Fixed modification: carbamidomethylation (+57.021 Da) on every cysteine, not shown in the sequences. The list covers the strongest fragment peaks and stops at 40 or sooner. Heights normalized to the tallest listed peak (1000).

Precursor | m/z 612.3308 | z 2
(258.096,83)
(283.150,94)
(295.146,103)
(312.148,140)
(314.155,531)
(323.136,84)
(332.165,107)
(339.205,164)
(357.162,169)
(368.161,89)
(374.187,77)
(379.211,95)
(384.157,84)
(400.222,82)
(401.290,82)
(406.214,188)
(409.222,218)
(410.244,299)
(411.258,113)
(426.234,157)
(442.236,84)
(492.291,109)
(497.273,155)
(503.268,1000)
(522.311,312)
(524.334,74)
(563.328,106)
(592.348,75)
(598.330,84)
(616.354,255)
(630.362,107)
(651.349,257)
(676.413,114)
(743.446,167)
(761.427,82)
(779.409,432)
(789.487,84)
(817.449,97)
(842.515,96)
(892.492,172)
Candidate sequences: {"ISMIQEIFSR": 0.99}
Chemical formula: C54H90N14O16S
Intensity explained: 44%
Cleavages seen: 5 of 9
Observed mass: 1222.647 Da
Stretches of unproven order: I1-M3, F8-R10
Interpreted peaks: 409.222 [y(3)]; 522.311 [y(4)]; 651.349 [y(5)]; 779.409 [y(6)]; 892.492 [y(7)]; 332.165 [b(3)]; 503.268 [y(8)-H2O^2+]; 314.155 [b(3)-H2O]

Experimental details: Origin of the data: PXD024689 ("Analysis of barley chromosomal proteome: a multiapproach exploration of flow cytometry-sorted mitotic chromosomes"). Species sampled: Hordeum vulgare. Conditions of this sample: strain: Morex. Digestion protease: trypsin. The instrument was maXis.